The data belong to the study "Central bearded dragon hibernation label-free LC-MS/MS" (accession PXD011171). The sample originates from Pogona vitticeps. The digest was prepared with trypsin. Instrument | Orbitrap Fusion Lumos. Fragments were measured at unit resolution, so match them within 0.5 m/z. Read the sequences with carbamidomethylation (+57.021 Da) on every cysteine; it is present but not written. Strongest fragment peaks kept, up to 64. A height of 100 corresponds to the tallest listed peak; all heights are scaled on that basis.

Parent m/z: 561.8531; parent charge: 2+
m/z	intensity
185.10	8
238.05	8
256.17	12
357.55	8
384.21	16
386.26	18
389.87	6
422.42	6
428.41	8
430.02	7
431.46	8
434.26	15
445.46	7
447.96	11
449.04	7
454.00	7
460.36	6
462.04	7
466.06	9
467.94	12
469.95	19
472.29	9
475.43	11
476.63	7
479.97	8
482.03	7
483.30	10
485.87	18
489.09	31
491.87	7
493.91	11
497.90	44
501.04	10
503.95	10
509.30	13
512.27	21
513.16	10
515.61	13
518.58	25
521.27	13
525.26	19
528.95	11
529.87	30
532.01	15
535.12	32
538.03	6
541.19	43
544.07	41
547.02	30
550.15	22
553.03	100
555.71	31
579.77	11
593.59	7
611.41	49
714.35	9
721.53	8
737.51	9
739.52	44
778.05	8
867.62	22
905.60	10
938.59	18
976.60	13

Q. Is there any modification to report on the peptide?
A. No, none.

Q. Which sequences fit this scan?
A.
* SPAKKPKPAAK - confident, 99%

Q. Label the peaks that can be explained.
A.
b2	185.10
b3-H2O	238.05
b3	256.17
b4	384.21
y4	386.26
y8^2+	434.26
y9^2+	469.95
b10^2+	489.09
b5	512.27
y10^2+	518.58
precursor-H2O^2+	553.03
y6	611.41
y7-H2O	721.53
b7	737.51
y7	739.52
y8	867.62
b9	905.60
y9	938.59
b10	976.60